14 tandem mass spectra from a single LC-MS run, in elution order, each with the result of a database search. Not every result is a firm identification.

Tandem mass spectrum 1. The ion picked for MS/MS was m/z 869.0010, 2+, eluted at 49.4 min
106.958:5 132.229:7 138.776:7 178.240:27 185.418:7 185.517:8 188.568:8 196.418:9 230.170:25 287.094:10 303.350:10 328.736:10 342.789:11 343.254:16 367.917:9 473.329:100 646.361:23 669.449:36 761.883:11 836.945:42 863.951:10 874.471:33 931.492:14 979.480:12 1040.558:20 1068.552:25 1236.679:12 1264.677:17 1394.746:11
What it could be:
#1 [TMT6plex]-ITSDLDGHPVPK[TMT6plex] 99%
Explained intensity: 62%
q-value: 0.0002
Order taken from the database: T2-D4, L5-D6, P9-V10, P11-K12
Fragment matches: 473.329 -> y2, 669.449 -> y4, 1394.746 -> y11, 343.254 -> b1, 646.361 -> b4, 874.471 -> b6, 931.492 -> b7, 1068.552 -> b8, 1264.677 -> b10, 1040.558 -> a8, 1236.679 -> a10, 230.170 -> tag ion

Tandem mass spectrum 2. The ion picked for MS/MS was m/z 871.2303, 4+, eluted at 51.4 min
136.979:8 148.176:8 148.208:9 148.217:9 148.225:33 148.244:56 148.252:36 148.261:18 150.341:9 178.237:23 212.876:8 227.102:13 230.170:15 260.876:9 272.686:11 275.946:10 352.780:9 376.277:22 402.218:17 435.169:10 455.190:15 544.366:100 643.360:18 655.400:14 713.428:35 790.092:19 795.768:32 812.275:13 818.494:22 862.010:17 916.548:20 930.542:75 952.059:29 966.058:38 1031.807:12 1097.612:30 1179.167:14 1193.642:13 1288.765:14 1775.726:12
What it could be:
#1 [TMT6plex]-GDIQPSAAVK[TMT6plex]PLSHAPGNGEPEAQQPAK[TMT6plex] 90%
Explained intensity: 54%
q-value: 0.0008
Order taken from the database: G1-D2, I3-Q4, P5-K10, P11-L12, P16-E20, P21-Q25, P26-A27
Fragment matches: 376.277 -> y1, 544.366 -> y3, 272.686 -> y3^2+, 1097.612 -> y8, 402.218 -> b2, 643.360 -> b4, 713.428 -> b10^2+, 818.494 -> b12^2+, 862.010 -> b13^2+, 930.542 -> b14^2+, 966.058 -> b15^2+, 795.768 -> b20^3+, 655.400 -> y4-17, 227.102 -> int(EP), 455.190 -> int(PGNGE), 230.170 -> tag ion

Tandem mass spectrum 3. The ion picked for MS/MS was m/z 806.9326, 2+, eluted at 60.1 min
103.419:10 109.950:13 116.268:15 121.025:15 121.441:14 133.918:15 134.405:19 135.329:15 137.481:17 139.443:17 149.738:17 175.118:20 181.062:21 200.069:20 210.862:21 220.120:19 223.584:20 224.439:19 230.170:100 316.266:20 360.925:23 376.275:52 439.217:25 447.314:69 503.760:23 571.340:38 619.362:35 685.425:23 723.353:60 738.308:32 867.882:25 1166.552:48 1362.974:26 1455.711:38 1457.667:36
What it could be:
#1 [TMT6plex]-GSFSDTGLGDAK[TMT6plex] 90%
Explained intensity: 37%
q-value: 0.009
Order taken from the database: G1-D5, T6-L8, G9-D10
Fragment matches: 376.275 -> y1, 447.314 -> y2, 619.362 -> y4, 723.353 -> b5, 1166.552 -> b10, 230.170 -> tag ion

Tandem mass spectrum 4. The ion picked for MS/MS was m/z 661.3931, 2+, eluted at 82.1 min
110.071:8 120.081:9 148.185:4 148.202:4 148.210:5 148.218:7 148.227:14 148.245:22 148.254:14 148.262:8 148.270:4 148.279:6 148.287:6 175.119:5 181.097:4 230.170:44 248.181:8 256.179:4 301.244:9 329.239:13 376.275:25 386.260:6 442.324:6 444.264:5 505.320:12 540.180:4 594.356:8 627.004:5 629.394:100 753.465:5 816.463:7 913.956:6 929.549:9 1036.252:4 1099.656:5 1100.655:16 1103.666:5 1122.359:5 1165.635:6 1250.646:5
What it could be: no peptide assigned

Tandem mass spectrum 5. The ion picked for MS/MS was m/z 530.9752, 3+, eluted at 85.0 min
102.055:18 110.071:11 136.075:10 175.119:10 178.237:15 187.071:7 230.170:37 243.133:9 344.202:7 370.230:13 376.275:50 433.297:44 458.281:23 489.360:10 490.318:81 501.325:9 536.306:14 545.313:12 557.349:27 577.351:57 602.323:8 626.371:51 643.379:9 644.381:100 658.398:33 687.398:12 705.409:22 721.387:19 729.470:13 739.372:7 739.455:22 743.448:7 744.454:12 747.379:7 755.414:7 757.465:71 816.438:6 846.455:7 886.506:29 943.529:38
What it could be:
#1 [TMT6plex]-IDVSIEGASGGK[TMT6plex] 99%
Explained intensity: 77%
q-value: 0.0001
Order taken from the database: I1-D2
Fragment matches: 376.275 -> y1, 433.297 -> y2, 490.318 -> y3, 577.351 -> y4, 705.409 -> y6, 458.281 -> b2, 557.349 -> b3, 644.381 -> b4, 757.465 -> b5, 886.506 -> b6, 943.529 -> b7, 687.398 -> y6-18, 344.202 -> y6-18^2+, 816.438 -> y7-18, 626.371 -> b4-18, 739.455 -> b5-18, 729.470 -> a5, 187.071 -> int(EG), 243.133 -> int(IE), 102.055 -> Imm-E, 230.170 -> tag ion

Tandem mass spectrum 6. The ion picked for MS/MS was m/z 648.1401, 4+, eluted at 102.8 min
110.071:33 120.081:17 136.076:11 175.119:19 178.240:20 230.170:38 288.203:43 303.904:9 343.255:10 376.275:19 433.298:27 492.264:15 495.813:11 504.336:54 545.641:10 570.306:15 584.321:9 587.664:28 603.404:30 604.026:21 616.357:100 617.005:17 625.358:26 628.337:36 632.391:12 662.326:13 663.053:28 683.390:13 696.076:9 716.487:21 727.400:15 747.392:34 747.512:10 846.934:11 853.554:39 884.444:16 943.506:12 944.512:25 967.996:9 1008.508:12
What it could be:
#1 [TMT6plex]-QM[Oxidation]ELHPDK[TMT6plex]PPILLVAGK[TMT6plex] 99%
Explained intensity: 51%
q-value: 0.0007
Order taken from the database: Q1-L4, P6-D7, P9-I11
Fragment matches: 376.275 -> y1, 433.298 -> y2, 504.336 -> y3, 603.404 -> y4, 716.487 -> y5, 747.512 -> y10^2+, 853.554 -> y12^2+, 747.392 -> b4, 884.444 -> b5, 727.400 -> b8^2+, 587.664 -> b11^3+, 625.358 -> b12^3+, 663.053 -> b13^3+, 696.076 -> b14^3+, 570.306 -> b3-64, 683.390 -> b4-64, 110.071 -> Imm-H, 230.170 -> tag ion

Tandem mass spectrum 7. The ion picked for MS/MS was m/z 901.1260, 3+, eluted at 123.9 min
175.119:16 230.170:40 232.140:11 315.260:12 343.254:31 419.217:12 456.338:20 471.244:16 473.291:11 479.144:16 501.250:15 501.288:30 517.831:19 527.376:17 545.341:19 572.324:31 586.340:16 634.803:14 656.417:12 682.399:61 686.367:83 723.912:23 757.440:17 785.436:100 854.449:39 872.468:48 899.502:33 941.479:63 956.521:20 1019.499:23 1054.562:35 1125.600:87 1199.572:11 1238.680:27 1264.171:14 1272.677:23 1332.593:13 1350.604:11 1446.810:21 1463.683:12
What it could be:
#1 [TMT6plex]-DGVANVSM[Oxidation]EDSLIALSGDHSIIGR 99%
Explained intensity: 74%
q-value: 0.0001
Order taken from the database: D1-V3, E9-S11, G17-D18, S20-I22
Fragment matches: 175.119 -> y1, 232.140 -> y2, 545.341 -> y5, 682.399 -> y6, 854.449 -> y8, 941.479 -> y9, 471.244 -> y9^2+, 1054.562 -> y10, 1125.600 -> y11, 1238.680 -> y12, 501.288 -> b3, 572.324 -> b4, 686.367 -> b5, 785.436 -> b6, 872.468 -> b7, 1019.499 -> b8, 1350.604 -> b11, 1463.683 -> b12, 419.217 -> y8-17^2+, 1199.572 -> b10-64, 1332.593 -> b11-18, 473.291 -> a3, 757.440 -> a6, 479.144 -> int(SM[Oxidation]ED), 230.170 -> tag ion

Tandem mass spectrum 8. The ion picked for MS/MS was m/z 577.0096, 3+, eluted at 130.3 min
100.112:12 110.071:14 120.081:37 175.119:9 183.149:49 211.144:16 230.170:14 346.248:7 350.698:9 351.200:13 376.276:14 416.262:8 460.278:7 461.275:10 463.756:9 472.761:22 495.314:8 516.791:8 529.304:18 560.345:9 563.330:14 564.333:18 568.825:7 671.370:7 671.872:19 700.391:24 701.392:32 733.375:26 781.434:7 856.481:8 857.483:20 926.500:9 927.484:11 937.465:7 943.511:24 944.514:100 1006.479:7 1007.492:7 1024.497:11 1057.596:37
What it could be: no confident match

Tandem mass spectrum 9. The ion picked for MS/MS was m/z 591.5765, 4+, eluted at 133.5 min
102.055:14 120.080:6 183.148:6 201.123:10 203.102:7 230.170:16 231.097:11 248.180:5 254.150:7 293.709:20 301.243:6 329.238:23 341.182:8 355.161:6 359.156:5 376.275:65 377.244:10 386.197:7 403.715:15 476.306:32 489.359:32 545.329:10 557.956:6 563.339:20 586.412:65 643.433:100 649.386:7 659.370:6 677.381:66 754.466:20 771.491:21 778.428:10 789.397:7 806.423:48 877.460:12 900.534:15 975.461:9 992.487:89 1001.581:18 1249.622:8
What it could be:
#1 [TMT6plex]-VFSNEADLSGITEQGPLK[TMT6plex] 99%
Explained intensity: 92%
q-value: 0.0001
Order taken from the database: L8-G10
Fragment matches: 376.275 -> y1, 489.359 -> y2, 586.412 -> y3, 293.709 -> y3^2+, 643.433 -> y4, 771.491 -> y5, 900.534 -> y6, 1001.581 -> y7, 329.238 -> b1, 476.306 -> b2, 563.339 -> b3, 677.381 -> b4, 806.423 -> b5, 877.460 -> b6, 992.487 -> b7, 1249.622 -> b10, 754.466 -> y5-17, 545.329 -> b3-18, 659.370 -> b4-18, 789.397 -> b5-17, 975.461 -> b7-17, 301.243 -> a1, 649.386 -> a4, 778.428 -> a5, 201.123 -> int(LS), 203.102 -> int(TE-28), 231.097 -> int(TE), 359.156 -> int(TEQ), 102.055 -> Imm-E, 120.080 -> Imm-F, 230.170 -> tag ion

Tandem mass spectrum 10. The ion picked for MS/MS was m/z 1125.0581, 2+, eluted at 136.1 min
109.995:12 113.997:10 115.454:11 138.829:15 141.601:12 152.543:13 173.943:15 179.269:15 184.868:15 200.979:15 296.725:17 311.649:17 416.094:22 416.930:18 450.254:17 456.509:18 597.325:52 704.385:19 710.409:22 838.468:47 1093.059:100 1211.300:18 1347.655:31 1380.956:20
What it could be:
#1 [TMT6plex]-GYFIQPTVFSNVTDEM[Oxidation]R 90%
Explained intensity: 49%
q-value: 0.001
Order taken from the database: G1-Y2, P6-R17
Fragment matches: 450.254 -> b2, 597.325 -> b3, 710.409 -> b4, 838.468 -> b5, 1347.655 -> y12-64, 1093.059 -> precursor-64^2+

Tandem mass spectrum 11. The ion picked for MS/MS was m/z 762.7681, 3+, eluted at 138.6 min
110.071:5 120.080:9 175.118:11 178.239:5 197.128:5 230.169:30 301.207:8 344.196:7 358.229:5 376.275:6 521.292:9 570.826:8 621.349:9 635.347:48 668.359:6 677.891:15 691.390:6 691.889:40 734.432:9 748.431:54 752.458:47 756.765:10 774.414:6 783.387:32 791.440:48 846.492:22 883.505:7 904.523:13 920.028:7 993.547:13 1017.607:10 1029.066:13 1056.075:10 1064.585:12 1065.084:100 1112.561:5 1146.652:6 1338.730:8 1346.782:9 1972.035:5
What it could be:
#1 [TMT6plex]-AGYFDK[TMT6plex]EIIPVFVSSR 99%
Explained intensity: 68%
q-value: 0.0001
Order taken from the database: P10-V11, V13-S15
Fragment matches: 175.118 -> y1, 791.440 -> y7, 904.523 -> y8, 1017.607 -> y9, 1146.652 -> y10, 752.458 -> y11^2+, 883.505 -> y13^2+, 993.547 -> y15^2+, 301.207 -> b1, 358.229 -> b2, 521.292 -> b3, 668.359 -> b4, 783.387 -> b5, 570.826 -> b6^2+, 635.347 -> b7^2+, 691.889 -> b8^2+, 748.431 -> b9^2+, 846.492 -> b11^2+, 920.028 -> b12^2+, 774.414 -> y7-17, 756.765 -> precursor-18^3+, 197.128 -> int(PV), 344.196 -> int(PVF), 120.080 -> Imm-F, 230.169 -> tag ion

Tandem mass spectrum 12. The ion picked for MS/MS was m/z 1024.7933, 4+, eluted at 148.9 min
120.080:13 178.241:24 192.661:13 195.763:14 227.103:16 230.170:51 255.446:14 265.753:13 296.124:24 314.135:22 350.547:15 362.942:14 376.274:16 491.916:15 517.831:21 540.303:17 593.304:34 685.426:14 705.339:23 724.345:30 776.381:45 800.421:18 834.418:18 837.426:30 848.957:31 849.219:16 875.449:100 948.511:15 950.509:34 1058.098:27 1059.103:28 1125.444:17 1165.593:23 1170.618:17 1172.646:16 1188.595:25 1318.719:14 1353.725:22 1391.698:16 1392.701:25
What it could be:
#1 [TMT6plex]-EMQSAVPSEPVLFLK[TMT6plex]PSTAYAPEGSAILMPAYSR 90%
Explained intensity: 54%
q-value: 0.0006
Order taken from the database: E1-S4, P7-K15, P16-A21, P22-E23, G24-A26, P30-R34
Fragment matches: 593.304 -> y5, 724.345 -> y6, 837.426 -> y7, 950.509 -> y8, 1165.593 -> y11, 1391.698 -> y13, 705.339 -> b4, 776.381 -> b5, 875.449 -> b6, 1058.098 -> b15^2+, 227.103 -> int(EP), 296.124 -> int(PSE-18), 314.135 -> int(PSE), 120.080 -> Imm-F, 230.170 -> tag ion, 1392.701 -> y13 13C

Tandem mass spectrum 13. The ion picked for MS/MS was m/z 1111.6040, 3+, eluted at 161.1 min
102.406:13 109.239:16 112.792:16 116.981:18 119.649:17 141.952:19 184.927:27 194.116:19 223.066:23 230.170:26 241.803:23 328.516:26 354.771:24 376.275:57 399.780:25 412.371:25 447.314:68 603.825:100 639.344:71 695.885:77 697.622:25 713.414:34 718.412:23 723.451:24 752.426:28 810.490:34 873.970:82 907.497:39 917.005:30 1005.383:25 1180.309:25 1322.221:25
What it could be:
#1 [TMT6plex]-QNIQGHLGEALIQDLINYC[Carbamidomethyl]LSYIAK[TMT6plex] 90%
Explained intensity: 57%
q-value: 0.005
Order taken from the database: Q1-Q4, G5-H6, L7-E9, Q13-D14, L15-L20, S21-I23
Fragment matches: 376.275 -> y1, 447.314 -> y2, 810.490 -> y5, 713.414 -> b4, 907.497 -> b6, 603.825 -> b9^2+, 639.344 -> b10^2+, 695.885 -> b11^2+, 752.426 -> b12^2+, 873.970 -> b14^2+, 230.170 -> tag ion

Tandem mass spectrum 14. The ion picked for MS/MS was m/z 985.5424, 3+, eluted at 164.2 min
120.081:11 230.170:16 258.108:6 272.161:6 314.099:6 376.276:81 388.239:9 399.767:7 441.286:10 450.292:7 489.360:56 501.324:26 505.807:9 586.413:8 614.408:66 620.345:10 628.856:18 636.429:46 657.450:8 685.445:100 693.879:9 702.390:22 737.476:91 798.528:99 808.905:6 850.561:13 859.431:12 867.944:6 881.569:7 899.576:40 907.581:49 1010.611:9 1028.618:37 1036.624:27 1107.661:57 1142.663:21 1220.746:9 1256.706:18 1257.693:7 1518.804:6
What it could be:
#1 [TMT6plex]-GTLLALTENNFDDTIAEGITFIK[TMT6plex] 99%
Explained intensity: 88%
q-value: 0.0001
Order taken from the database: G1-T2, F11-D12, D13-T14
Fragment matches: 376.276 -> y1, 489.360 -> y2, 636.429 -> y3, 737.476 -> y4, 850.561 -> y5, 907.581 -> y6, 1036.624 -> y7, 1107.661 -> y8, 1220.746 -> y9, 388.239 -> b2, 501.324 -> b3, 614.408 -> b4, 685.445 -> b5, 798.528 -> b6, 899.576 -> b7, 1028.618 -> b8, 1142.663 -> b9, 1256.706 -> b10, 1518.804 -> b12, 881.569 -> b7-18, 1010.611 -> b8-18, 586.413 -> a4, 657.450 -> a5, 258.108 -> int(AEG), 272.161 -> int(GIT), 120.081 -> Imm-F, 230.170 -> tag ion

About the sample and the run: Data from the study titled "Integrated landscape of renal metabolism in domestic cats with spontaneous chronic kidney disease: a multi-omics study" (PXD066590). Source organism: Felis catus. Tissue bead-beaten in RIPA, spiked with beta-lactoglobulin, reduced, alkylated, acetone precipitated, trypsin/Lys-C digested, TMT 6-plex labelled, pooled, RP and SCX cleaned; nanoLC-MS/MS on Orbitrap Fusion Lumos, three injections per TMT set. The sample: material: kidney medulla. Digestion was done with trypsin. The measurements were made on Orbitrap Fusion Lumos.